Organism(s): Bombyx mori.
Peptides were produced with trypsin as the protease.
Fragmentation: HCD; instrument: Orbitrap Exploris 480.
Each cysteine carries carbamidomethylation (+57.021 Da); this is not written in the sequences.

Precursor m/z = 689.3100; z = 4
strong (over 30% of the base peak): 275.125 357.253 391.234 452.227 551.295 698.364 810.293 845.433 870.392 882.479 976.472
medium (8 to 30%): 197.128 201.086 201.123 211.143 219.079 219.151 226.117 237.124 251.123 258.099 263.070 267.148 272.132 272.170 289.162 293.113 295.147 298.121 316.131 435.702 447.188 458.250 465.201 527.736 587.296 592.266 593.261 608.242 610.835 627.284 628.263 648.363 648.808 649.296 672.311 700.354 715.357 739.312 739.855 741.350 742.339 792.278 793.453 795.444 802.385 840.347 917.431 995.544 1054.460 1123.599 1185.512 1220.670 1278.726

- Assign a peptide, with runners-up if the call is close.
  HHW(kyn)YLEPSMYESDVMFFVYNR [high, 90%]

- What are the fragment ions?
  y2: 289.162
y3: 452.227
y4: 551.295
y5: 698.364
y6: 845.433
y7: 976.472
b2: 275.125
b3: 465.201
b4: 628.263
b5: 741.350
b6: 870.392
b6++: 435.702
b8++: 527.736
b9: 1185.512
b9++: 593.261
b11++: 739.312
b13++: 840.347
y2-NH3: 272.132
b3-H2O: 447.188
SM internal: 219.079
FF-CO internal: 267.148
YE internal: 293.113
FF internal: 295.147
PSM-H2O internal: 298.121
PSM internal: 316.131
PSMYE internal: 608.242

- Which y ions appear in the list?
  y2, y3, y4, y5, y6 and y7.